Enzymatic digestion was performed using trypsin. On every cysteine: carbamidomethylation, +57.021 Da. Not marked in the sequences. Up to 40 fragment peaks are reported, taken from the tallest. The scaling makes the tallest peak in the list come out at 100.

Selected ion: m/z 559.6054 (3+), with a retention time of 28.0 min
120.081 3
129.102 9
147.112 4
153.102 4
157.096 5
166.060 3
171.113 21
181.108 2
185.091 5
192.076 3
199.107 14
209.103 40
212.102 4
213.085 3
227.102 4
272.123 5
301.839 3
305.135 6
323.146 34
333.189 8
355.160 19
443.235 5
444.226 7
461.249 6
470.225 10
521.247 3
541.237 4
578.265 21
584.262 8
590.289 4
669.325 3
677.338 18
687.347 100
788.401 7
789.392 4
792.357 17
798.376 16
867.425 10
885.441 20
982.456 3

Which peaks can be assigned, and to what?
m/z 147.112: y1 +K
m/z 333.189: y2 +W
m/z 461.249: y3 +Q
m/z 590.289: y4 +E
m/z 687.347: y5 +P
m/z 788.401: y6 +T
m/z 885.441: y7 +P
m/z 443.235: y7 2+
m/z 209.103: b2 +AH
m/z 323.146: b3 +N
m/z 521.247: b5 +PT
m/z 578.265: b6 +G
m/z 677.338: b7 +V
m/z 792.357: b8 +D
m/z 129.102: y1-H2O
m/z 444.226: y3-NH3
m/z 669.325: y5-H2O
m/z 867.425: y7-H2O
m/z 982.456: y8-H2O
m/z 305.135: b3-H2O
m/z 181.108: a2
m/z 157.096: GV internal
m/z 171.113: PT-CO internal
m/z 185.091: DP-CO internal
m/z 199.107: PT internal
m/z 212.102: NP internal
m/z 213.085: DP internal
m/z 227.102: PE internal
m/z 272.123: GVD internal
m/z 355.160: PEQ internal
m/z 470.225: PTGVD internal
m/z 541.237: PEQW internal

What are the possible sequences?
AHNPTGVDPTPEQWK (0.99)

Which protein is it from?
Aspartate aminotransferase (SMACR_08142, A0A8S8ZH96), residues 214 to 228.